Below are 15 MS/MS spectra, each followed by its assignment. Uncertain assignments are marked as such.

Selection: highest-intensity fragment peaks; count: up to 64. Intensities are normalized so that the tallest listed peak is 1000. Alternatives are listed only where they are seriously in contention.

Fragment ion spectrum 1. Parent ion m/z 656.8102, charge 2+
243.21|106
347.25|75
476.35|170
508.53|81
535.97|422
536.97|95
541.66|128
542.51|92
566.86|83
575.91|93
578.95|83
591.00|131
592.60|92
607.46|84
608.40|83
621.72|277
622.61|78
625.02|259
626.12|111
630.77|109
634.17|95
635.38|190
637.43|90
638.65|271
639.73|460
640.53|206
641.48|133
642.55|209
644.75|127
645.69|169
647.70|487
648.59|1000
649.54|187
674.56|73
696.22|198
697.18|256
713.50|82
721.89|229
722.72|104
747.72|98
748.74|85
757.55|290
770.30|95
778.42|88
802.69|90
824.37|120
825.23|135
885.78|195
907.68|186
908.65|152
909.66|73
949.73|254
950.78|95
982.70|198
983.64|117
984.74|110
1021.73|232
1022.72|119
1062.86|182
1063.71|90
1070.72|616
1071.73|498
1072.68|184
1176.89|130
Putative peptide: IEYGESQMLDK
Assignment confidence: 80%
What each peak is: 634.17: y5 | 1070.72: y9 | 535.97: y9++ | 243.21: b2 +IE | 647.70: prec-H2O++ | 1071.73: y9 M+1

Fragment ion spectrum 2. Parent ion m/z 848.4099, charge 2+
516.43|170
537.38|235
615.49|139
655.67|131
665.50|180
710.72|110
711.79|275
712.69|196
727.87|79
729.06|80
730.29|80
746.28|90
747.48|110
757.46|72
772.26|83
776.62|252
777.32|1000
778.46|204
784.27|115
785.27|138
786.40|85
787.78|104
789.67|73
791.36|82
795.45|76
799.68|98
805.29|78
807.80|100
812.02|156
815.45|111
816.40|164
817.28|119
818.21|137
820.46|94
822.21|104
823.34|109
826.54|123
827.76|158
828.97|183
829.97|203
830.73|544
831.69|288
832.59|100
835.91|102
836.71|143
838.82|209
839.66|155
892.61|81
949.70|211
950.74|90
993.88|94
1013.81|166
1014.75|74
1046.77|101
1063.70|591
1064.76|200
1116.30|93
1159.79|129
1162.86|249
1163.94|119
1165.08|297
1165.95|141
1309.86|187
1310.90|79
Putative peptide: EGSIFVNGNLQTNM(ox)R
Assignment confidence: 99%
What each peak is: 537.38: y4 | 665.50: y5 +Q | 892.61: y7 +NL | 949.70: y8 +G | 1063.70: y9 +N | 1162.86: y10 +V | 1309.86: y11 +F | 655.67: y11++ | 784.27: y14++ +GSI | 747.48: b7 | 1159.79: b11 | 516.43: b5-H2O | 615.49: b6-H2O | 776.62: a8 | 950.74: y8 M+1 | 1064.76: y9 M+1 | 1163.94: y10 M+1 | 1310.90: y11 M+1

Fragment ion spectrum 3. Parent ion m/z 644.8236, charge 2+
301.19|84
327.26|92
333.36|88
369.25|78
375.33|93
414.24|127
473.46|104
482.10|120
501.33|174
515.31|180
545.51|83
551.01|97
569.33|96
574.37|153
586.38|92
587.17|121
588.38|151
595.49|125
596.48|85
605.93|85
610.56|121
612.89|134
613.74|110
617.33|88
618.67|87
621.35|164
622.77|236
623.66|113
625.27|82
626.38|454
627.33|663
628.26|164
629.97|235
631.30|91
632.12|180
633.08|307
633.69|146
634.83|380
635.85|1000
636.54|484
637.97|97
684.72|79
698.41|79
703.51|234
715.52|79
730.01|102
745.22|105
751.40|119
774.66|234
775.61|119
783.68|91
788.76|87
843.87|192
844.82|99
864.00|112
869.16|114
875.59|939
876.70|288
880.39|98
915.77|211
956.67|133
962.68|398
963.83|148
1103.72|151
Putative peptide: ANDITAEAGLGEK
Assignment confidence: 99%
What each peak is: 333.36: y3 +GEK | 574.37: y6 +AGL | 703.51: y7 +E | 774.66: y8 +A | 875.59: y9 +T | 1103.72: y11 +DI | 301.19: b3 +AND | 414.24: b4 +I | 515.31: b5 +T | 586.38: b6 +A | 715.52: b7 +E | 956.67: b10 +AGL | 569.33: b6-NH3 | 698.41: b7-NH3 | 635.85: prec-H2O++ | 775.61: y8 M+1 | 876.70: y9 M+1

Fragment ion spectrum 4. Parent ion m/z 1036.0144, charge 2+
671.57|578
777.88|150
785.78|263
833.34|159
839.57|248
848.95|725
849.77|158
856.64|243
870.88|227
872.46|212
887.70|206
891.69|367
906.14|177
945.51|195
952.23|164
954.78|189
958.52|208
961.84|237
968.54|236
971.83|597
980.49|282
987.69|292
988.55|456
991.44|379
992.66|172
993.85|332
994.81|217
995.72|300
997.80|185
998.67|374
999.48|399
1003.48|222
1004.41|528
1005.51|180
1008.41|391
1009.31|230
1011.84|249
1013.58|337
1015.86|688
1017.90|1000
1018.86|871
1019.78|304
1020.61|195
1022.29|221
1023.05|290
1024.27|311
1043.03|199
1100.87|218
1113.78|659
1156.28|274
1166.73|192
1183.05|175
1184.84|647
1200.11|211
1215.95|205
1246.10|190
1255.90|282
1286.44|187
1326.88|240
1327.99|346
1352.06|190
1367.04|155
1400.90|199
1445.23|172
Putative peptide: SSTAAANAAAAAAADANPQSALR
Assignment confidence: 90%
What each peak is: 671.57: y6 | 856.64: y8 +AN | 971.83: y9 +D | 1113.78: y11 +AA | 1184.84: y12 +A | 1255.90: y13 +A | 1326.88: y14 +A | 887.70: b11 | 1100.87: b14 +AAA | 1400.90: b17 +DAN

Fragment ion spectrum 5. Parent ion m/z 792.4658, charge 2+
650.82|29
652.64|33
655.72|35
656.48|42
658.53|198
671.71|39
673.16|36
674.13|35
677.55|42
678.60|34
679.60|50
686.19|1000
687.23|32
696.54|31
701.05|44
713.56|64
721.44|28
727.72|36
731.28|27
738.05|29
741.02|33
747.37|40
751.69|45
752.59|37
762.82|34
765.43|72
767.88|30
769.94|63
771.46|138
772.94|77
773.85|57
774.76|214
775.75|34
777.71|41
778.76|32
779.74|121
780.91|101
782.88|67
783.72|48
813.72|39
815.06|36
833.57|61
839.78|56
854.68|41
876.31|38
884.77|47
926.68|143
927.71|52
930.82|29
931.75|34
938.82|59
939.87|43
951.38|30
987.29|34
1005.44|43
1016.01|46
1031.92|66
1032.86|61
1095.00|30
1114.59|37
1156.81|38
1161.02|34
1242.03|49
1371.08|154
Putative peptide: NVPLEFILPAFPVK
Assignment confidence: 90%
What each peak is: 658.53: y6 | 771.46: y7 +L | 884.77: y8 +I | 1031.92: y9 +F | 1371.08: y12 +PLE | 686.19: y12++ | 813.72: b7 | 926.68: b8 +L | 927.71: b8 M+1

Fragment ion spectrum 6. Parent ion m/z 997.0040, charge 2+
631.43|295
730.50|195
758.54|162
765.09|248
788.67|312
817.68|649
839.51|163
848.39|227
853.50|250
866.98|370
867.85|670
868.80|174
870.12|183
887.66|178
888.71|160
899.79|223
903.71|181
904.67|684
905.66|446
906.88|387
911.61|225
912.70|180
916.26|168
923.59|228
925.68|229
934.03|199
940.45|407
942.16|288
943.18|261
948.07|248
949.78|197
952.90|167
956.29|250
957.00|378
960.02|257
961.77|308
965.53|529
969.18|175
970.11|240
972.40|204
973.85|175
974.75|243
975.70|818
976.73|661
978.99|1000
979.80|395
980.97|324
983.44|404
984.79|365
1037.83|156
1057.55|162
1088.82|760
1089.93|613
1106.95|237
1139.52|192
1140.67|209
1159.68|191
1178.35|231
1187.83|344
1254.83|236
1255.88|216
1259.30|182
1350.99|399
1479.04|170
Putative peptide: ESVAQQYVLASSVEQAAGR
Assignment confidence: 99%
What each peak is: 631.43: y6 | 730.50: y7 +V | 817.68: y8 +S | 904.67: y9 +S | 975.70: y10 +A | 1088.82: y11 +L | 1187.83: y12 +V | 1350.99: y13 +Y | 1479.04: y14 +Q | 1159.68: b11-NH3 | 887.66: b8-H2O or y9-NH3 | 1089.93: y11 M+1

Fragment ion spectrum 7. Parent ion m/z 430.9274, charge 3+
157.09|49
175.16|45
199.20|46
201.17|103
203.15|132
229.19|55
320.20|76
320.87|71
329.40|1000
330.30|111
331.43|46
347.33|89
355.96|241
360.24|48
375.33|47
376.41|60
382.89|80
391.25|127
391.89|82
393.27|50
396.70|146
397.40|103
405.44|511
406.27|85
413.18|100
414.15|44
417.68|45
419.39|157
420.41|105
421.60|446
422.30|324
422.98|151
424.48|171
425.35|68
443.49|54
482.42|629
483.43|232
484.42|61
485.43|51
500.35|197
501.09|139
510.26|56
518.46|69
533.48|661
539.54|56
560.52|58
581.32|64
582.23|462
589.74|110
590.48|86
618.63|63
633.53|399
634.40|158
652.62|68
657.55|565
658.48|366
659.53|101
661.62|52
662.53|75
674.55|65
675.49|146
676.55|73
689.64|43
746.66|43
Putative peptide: KYPLHAVPIPR
Assignment confidence: 99%
What each peak is: 175.16: y1 +R | 482.42: y4 +PIP | 581.32: y5 +V | 500.35: y9++ | 582.23: y10++ +Y | 320.20: b5++ | 355.96: b6++ +A | 405.44: b7++ +V | 157.09: y1-H2O | 483.43: y4 M+1

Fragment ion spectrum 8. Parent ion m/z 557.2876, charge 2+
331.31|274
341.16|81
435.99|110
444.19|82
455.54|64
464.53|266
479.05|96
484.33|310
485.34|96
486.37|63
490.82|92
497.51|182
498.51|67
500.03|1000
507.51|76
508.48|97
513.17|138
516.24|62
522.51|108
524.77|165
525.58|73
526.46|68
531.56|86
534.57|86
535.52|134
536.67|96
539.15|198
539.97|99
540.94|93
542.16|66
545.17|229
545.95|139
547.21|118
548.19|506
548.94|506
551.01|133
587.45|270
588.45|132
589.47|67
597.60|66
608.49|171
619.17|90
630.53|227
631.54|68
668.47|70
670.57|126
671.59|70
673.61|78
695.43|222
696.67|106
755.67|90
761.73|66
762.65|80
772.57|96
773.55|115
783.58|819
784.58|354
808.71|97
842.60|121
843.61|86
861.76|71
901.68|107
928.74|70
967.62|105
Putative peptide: DRPDWLPSK
Assignment confidence: 99%
What each peak is: 331.31: y3 +PSK | 630.53: y5 +WL | 842.60: y7 +PD | 500.03: y8++ +R | 484.33: b4 | 670.57: b5 +W | 783.58: b6 +L | 967.62: b8 +PS | 548.19: prec-H2O++ | 485.34: b4 M+1 | 631.54: y5 M+1 | 671.59: b5 M+1 | 784.58: b6 M+1

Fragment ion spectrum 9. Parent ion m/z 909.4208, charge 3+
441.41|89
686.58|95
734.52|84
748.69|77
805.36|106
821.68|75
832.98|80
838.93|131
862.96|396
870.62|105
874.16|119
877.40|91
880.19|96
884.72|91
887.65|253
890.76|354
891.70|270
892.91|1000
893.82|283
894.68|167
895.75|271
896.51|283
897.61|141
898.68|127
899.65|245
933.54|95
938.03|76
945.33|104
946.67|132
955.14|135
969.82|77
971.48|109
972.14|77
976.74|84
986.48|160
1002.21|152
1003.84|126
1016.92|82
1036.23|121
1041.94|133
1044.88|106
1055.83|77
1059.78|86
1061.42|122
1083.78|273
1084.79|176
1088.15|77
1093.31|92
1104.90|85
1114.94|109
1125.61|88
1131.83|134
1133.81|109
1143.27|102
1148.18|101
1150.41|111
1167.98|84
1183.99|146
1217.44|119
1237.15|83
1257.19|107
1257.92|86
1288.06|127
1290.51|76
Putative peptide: DVEDNFAIVFAAM(ox)GVNM(ox)ETAQFFK
Assignment confidence: 90%
What each peak is: 870.62: y7 | 1131.83: y9 +NM(ox) | 1288.06: y11 +GV | 1003.84: b9 | 1217.44: b22++ | 887.65: b8-NH3 | 1133.81: b10-NH3 | 441.41: y3 or b4-H2O

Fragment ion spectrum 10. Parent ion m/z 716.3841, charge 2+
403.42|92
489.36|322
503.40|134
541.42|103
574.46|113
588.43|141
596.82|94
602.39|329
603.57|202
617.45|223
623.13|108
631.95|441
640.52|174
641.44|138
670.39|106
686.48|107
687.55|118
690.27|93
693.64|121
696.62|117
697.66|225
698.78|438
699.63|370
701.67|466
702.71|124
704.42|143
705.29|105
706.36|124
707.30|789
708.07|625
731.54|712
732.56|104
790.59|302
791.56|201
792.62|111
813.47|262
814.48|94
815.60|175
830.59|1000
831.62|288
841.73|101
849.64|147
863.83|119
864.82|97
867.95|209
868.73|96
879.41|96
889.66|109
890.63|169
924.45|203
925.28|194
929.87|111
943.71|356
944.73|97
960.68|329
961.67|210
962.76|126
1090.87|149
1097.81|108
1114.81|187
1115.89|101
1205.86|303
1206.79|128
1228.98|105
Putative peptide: LIDFIVNNGQNGK
Assignment confidence: 99%
What each peak is: 503.40: y5 | 617.45: y6 +N | 731.54: y7 +N | 830.59: y8 +V | 943.71: y9 +I | 1090.87: y10 +F | 1205.86: y11 +D | 489.36: b4 | 602.39: b5 +I | 701.67: b6 +V | 815.60: b7 +N | 1114.81: b10 +NGQ | 1097.81: b10-NH3 | 574.46: a5 | 707.30: prec-H2O++ | 702.71: b6 M+1 | 732.56: y7 M+1 | 831.62: y8 M+1 | 944.73: y9 M+1 | 1115.89: b10 M+1 | 1206.79: y11 M+1

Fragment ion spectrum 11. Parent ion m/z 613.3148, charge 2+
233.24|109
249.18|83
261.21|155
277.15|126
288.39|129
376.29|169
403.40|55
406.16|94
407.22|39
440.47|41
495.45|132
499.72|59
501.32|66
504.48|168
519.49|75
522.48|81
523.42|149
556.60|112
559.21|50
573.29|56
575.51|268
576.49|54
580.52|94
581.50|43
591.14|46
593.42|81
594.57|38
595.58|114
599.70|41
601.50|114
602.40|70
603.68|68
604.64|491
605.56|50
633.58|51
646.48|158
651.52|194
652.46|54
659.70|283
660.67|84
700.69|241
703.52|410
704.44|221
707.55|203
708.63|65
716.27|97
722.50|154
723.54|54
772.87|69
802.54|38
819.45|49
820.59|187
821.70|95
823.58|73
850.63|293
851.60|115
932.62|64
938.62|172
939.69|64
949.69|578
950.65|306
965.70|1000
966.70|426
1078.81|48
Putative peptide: FIDFGAATDLR
Assignment confidence: 99%
What each peak is: 288.39: y2 +LR | 403.40: y3 +D | 504.48: y4 +T | 575.51: y5 +A | 646.48: y6 +A | 703.52: y7 +G | 850.63: y8 +F | 965.70: y9 +D | 1078.81: y10 +I | 261.21: b2 +FI | 376.29: b3 +D | 523.42: b4 +F | 580.52: b5 +G | 651.52: b6 +A | 722.50: b7 +A | 823.58: b8 +T | 938.62: b9 +D | 633.58: b6-H2O | 233.24: a2 | 495.45: a4 | 604.64: prec-H2O++ | 576.49: y5 M+1 | 581.50: b5 M+1 | 652.46: b6 M+1 | 704.44: y7 M+1 | 723.54: b7 M+1 | 851.60: y8 M+1 | 939.69: b9 M+1 | 966.70: y9 M+1

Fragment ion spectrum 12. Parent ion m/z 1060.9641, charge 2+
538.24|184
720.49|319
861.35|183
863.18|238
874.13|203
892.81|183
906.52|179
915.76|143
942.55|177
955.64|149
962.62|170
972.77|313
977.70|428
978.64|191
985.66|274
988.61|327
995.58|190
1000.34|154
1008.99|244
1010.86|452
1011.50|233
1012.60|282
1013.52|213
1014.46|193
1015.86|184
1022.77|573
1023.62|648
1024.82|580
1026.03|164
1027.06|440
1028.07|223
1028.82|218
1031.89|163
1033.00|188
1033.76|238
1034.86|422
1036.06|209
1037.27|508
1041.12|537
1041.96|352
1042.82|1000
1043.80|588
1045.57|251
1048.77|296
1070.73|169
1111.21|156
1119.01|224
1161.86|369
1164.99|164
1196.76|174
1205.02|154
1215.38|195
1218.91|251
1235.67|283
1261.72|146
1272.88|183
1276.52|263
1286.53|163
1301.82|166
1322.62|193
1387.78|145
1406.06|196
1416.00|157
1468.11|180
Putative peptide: EAEKEEEDALAADESGGASGR
Assignment confidence: 90%
What each peak is: 720.49: y8 | 906.52: y10 +AD | 977.70: y11 +A | 1161.86: y13 +AL | 1387.78: y15-H2O | 942.55: b8-H2O | 978.64: y11 M+1

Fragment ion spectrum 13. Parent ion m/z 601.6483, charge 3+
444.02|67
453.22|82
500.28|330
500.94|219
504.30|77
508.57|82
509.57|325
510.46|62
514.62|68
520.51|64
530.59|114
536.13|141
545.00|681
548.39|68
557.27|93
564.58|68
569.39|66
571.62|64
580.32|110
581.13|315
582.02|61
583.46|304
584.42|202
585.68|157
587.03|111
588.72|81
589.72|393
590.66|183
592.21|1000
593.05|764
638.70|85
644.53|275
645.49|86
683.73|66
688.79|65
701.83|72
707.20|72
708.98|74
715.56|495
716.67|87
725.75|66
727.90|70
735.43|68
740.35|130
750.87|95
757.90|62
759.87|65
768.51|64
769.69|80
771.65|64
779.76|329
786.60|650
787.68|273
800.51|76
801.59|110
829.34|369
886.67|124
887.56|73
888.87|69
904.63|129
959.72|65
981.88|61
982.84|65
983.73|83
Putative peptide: DGIM(ox)AAVETIAANGNIVK
Assignment confidence: 90%
What each peak is: 530.59: y5 | 644.53: y6 +N | 715.56: y7 +A | 786.60: y8 +A | 500.94: y10++ +TI | 504.30: b5 | 904.63: b9 | 509.57: b10++ +I | 545.00: b11++ +A | 580.32: b12++ +A | 779.76: b16++ | 829.34: b17++ +V | 983.73: y10-NH3 | 536.13: b11-H2O++ | 645.49: y6 M+1 | 716.67: y7 M+1 | 787.68: y8 M+1

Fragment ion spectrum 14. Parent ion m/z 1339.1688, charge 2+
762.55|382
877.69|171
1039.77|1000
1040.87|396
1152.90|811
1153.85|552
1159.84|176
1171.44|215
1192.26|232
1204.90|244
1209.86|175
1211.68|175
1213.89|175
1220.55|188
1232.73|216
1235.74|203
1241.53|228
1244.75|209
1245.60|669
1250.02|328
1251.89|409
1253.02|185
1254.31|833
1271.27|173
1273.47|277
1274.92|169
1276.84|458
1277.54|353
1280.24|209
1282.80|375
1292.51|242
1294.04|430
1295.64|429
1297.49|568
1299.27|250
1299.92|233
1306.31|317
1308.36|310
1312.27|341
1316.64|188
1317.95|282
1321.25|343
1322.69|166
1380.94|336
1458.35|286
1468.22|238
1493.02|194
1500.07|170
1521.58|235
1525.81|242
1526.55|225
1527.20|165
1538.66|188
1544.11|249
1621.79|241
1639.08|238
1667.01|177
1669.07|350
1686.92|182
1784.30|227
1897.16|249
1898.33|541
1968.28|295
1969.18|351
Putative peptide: GNPVGTIAANDSAEEVLNYNQVFVR
Assignment confidence: 90%
What each peak is: 762.55: y6 | 1039.77: y8 +NY | 1152.90: y9 +L | 1251.89: y10 +V | 1380.94: y11 +E | 1897.16: y16 | 1968.28: y17 +A | 1525.81: b16 | 1639.08: b17 +L | 1493.02: y12-NH3 | 877.69: b10-H2O | 1040.87: y8 M+1 | 1153.85: y9 M+1 | 1253.02: y10 M+1 | 1969.18: y17 M+1

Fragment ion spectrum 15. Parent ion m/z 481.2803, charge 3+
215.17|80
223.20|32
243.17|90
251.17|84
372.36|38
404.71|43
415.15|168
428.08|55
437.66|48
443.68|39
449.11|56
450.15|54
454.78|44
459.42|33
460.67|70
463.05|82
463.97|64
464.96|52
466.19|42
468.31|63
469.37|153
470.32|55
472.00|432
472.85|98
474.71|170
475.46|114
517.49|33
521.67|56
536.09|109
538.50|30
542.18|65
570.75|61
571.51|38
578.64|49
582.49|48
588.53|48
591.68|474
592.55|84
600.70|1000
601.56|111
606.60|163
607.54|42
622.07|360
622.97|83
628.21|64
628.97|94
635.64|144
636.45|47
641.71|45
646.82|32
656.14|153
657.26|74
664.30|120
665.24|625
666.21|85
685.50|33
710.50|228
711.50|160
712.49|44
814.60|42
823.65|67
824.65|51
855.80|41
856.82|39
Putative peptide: IEESKPVAAELKK
Assignment confidence: 99%
What each peak is: 536.09: y10++ | 600.70: y11++ +E | 665.24: y12++ +E | 243.17: b2 +IE | 215.17: a2 | 475.46: prec-H2O+++

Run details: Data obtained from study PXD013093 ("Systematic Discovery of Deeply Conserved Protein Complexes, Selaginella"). Taxon: Selaginella moellendorffii. Native extract in Tris/NaCl/NP40 buffer; SEC or triple-column ion exchange (PolyWax, PolyWax, PolyCAT) HPLC fractionation; SP3 or ultrafiltration buffer exchange, reduction/alkylation, trypsin digest, C18 desalting; 75 min data-dependent LC-MS/MS on Orbitrap Fusion/Lumos. Enzyme: trypsin. The mass spectrometer was Orbitrap Fusion Lumos. Low-resolution MS/MS; allow 0.5 m/z on fragment masses.